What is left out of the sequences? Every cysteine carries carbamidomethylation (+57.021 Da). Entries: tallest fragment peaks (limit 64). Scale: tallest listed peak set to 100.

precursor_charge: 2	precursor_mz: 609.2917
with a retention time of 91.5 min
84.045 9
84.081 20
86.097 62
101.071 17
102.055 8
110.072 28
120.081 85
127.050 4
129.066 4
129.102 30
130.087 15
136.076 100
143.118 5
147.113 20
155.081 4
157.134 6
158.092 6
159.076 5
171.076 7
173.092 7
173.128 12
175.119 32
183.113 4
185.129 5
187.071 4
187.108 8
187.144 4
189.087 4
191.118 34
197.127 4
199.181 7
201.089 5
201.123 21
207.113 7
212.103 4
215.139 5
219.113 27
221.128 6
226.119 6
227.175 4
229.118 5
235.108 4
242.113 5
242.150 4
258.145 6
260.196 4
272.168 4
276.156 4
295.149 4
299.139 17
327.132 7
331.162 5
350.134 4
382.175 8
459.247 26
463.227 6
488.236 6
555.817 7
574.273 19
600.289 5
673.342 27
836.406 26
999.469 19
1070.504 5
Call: FAYYVDFHR (confidence 99%)
Modified residues: none | Formula: C60H76N14O14 | Explained intensity: 56% | Backbone bonds with an ion: 7 of 8 | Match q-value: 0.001 | Source protein: Cytochrome oxidase c subunit VIb (cox-6b, Q9BL34) | Species: Caenorhabditis elegans | Observed mass: 1216.569 Da | Residues the ladder does not order: F7-H8
Identified fragments: 175.119 y1 +R; 459.247 y3 +FH; 574.273 y4 +D; 673.342 y5 +V; 836.406 y6 +Y; 999.469 y7 +Y; 1070.504 y8 +A; 219.113 b2 +FA; 382.175 b3 +Y; 158.092 y1-NH3; 295.149 y2-NH3; 191.118 a2; 600.289 prec-H2O²⁺; 207.113 internal AY-CO; 235.108 internal AY; 299.139 internal YY-CO; 327.132 internal YY; 110.072 imm(H); 120.081 imm(F); 136.076 imm(Y)

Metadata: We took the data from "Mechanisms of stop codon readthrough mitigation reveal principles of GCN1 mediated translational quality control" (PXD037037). The study's record names Caenorhabditis elegans and Homo sapiens. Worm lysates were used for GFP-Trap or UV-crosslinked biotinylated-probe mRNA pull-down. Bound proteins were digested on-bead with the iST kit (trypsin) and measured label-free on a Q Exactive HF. The peptides result from digestion with trypsin. Peptides were fragmented with HCD and the spectra were recorded on Q Exactive HF.